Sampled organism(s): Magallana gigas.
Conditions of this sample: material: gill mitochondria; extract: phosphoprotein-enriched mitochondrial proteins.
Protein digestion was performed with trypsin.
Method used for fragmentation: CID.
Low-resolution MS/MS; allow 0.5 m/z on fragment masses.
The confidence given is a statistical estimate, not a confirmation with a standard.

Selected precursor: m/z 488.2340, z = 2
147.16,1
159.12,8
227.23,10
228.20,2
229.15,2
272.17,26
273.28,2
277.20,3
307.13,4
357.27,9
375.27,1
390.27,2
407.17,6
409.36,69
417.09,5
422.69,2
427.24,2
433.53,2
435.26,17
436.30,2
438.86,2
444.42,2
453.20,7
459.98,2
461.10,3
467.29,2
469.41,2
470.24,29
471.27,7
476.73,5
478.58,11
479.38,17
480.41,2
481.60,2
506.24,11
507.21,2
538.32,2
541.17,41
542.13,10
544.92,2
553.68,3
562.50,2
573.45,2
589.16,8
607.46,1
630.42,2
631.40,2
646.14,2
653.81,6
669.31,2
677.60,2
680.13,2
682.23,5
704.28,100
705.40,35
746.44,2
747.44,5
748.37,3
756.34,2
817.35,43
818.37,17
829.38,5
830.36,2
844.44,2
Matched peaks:
147.16	y1
307.13	y2
470.24	y3
541.17	y4
704.28	y5
817.35	y6
409.36	y6++
159.12	b2
272.17	b3
435.26	b4
506.24	b5
669.31	b6
829.38	b7
453.20	y3-NH3
479.38	precursor-H2O++
436.30	b4 iso1
471.27	y3 iso1
507.21	b5 iso1
542.13	y4 iso1
705.40	y5 iso1
818.37	y6 iso1
830.36	b7 iso1
Hits:
- SALYAYC(cam)K	0.50
- SAIYAYC(cam)K	0.50
Precursor neutral mass: 974.453 Da